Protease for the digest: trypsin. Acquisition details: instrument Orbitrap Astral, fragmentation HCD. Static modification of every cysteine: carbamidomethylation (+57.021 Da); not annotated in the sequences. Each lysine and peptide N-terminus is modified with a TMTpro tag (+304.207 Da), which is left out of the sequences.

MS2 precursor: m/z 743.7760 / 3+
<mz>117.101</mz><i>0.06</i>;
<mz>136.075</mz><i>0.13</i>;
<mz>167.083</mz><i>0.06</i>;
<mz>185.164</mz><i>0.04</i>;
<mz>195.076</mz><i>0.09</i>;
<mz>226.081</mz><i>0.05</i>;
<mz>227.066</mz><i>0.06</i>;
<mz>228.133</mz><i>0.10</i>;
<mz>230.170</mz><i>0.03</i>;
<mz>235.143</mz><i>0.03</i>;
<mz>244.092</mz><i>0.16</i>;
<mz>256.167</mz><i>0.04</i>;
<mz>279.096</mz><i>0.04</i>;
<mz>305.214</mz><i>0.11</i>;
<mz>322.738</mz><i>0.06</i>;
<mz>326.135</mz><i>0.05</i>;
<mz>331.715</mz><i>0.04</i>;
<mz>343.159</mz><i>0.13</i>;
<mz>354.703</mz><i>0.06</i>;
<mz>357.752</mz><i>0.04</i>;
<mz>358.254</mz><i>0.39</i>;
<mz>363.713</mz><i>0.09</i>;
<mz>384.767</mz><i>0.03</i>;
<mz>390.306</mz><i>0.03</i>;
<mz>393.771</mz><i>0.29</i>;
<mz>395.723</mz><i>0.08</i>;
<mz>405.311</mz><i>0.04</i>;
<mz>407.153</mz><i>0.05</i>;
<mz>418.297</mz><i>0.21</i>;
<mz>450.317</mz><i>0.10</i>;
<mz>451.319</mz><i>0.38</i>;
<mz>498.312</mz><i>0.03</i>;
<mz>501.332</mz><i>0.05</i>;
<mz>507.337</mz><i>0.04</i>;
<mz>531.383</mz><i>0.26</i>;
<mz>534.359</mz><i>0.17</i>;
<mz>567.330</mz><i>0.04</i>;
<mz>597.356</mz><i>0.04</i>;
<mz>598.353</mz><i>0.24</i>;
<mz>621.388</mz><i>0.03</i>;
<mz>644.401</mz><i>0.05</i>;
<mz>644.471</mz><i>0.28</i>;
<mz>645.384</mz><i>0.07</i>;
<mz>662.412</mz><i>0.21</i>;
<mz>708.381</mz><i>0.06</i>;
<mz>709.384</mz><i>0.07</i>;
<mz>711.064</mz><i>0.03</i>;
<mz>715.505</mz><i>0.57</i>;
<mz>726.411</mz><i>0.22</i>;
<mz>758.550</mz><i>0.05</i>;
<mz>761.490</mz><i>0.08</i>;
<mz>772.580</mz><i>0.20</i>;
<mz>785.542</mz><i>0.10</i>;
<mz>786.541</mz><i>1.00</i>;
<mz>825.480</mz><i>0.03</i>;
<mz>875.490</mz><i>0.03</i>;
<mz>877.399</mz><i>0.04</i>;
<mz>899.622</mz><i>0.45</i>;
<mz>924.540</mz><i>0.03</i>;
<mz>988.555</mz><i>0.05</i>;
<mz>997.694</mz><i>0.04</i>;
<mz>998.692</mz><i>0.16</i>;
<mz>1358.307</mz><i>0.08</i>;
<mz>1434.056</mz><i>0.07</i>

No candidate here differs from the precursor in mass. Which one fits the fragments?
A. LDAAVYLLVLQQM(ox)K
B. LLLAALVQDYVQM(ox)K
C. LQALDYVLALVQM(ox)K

Answer B: LLLAALVQDYVQM(ox)K. Matched ions (b and y): 5 for A, 13 for B and 6 for C.

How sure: 99%
Fragment ions:
451.319  y1
598.353  y2
726.411  y3
363.713  y3++
825.480  y4
988.555  y5
418.297  b1
531.383  b2
644.471  b3
715.505  b4
786.541  b5
899.622  b6
998.692  b7
534.359  y2-CH4SO
662.412  y3-CH4SO
709.384  y3-NH3
924.540  y5-CH4SO
390.306  a1
758.550  a5
228.133  int(VQ)
244.092  int(QD)
256.167  int(LAA)
279.096  int(DY)
343.159  int(VQD)
407.153  int(QDY)
136.075  Y immonium
305.214  whole tag